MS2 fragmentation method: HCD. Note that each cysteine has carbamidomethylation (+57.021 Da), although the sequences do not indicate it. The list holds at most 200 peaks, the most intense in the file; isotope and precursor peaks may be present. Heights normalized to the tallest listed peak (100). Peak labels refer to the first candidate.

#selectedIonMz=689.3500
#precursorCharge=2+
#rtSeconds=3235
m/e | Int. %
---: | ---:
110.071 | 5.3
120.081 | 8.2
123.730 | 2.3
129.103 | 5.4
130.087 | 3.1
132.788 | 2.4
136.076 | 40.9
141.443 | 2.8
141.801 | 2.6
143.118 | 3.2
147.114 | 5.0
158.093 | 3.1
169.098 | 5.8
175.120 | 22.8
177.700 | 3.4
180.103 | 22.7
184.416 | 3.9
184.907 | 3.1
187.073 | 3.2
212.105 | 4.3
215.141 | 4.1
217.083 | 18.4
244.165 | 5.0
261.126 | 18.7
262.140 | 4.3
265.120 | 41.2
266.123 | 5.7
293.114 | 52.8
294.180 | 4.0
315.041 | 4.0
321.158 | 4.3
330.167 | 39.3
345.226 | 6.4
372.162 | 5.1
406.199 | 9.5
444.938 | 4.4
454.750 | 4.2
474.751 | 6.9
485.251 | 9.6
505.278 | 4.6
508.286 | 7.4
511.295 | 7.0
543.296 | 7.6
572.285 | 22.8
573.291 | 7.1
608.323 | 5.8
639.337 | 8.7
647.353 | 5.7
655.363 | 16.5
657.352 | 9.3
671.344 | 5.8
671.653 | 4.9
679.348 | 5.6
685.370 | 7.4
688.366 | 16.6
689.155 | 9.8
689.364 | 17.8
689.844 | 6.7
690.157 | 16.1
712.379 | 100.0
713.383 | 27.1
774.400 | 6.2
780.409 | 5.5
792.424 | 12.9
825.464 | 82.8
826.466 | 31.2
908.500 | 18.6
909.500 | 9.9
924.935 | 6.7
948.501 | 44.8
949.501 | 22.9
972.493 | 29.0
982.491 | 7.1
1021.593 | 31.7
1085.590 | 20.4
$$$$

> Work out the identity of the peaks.
175.120 is y1 +R; 345.226 is y3 +GI; 508.286 is y4 +Y; 655.363 is y5 +F; 712.379 is y6 +G; 825.464 is y7 +L; 972.493 is y8 +M(ox); 1085.590 is y9 +L; 543.296 is y9(2+); 293.114 is b2 +YE; 406.199 is b3 +L; 158.093 is y1-NH3; 908.500 is y8-CH4SO; 1021.593 is y9-CH4SO; 511.295 is y9-CH4SO(2+); 265.120 is a2; 657.352 is precursor-CH4SO(2+); 261.126 is int. LM(ox); 120.081 is immonium F; 136.076 is immonium Y; 266.123 is a2 13C; 713.383 is y6 13C; 826.466 is y7 13C; 909.500 is y8-CH4SO 13C

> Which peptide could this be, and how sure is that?
YELM(ox)LGFYGIR (secure)

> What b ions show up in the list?
b2 and b3.